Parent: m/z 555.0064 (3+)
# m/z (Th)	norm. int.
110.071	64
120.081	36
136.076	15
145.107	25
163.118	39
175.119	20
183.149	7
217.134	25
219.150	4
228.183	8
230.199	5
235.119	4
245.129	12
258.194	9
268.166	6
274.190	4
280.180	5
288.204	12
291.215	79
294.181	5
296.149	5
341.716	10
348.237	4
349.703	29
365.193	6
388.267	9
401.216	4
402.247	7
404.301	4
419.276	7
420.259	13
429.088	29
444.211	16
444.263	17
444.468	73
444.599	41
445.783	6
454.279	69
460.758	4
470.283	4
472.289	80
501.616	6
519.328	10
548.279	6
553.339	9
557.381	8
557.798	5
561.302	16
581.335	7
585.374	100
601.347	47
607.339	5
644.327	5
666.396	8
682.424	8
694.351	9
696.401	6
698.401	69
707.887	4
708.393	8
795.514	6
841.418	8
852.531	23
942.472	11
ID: (itraq4)-LVDLPLGLPFYK(itraq4) (prob. 99%)
Modifications: an iTRAQ 4-plex tag on the N-terminus and an iTRAQ 4-plex tag on K12
Formula: C77[13C]6H131N15[15N]2O18
Error: -1.6 ppm
Explained intensity: 52%
Bond coverage: 10 of 11
Protein match: E3 ubiquitin-protein ligase TRIP12 (TRIP12, Q14669)
Residues: 1713-1724
Taxon: Homo sapiens
Precursor neutral mass: 1661.997 Da
Stretches of unproven order: V2-D3
What each peak is: F immonium = 120.081 | Y immonium = 136.076 | internal-PF-CO = 217.134 | a(1) = 230.199 | internal-PF = 245.129 | b(1) = 258.194 | internal-PLG = 268.166 | y(1)-NH3 = 274.190 | y(1) = 291.215 | y(4)²⁺ = 349.703 | y(2) = 454.279 | b(3) = 472.289 | a(4) = 557.381 | b(4) = 585.374 | y(3) = 601.347 | b(5) = 682.424 | y(4) = 698.401 | b(6) = 795.514 | b(7) = 852.531

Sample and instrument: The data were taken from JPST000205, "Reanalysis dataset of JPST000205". Sample organism: Homo sapiens. Conditions of this sample: strain: HCT116; material: cells; health: colorectal cancer; itraq mix: metastatic clone (116, 117) vs non-metastatic parent clone (114, 115). The digesting enzyme was trypsin. The data come from LTQ Orbitrap Velos.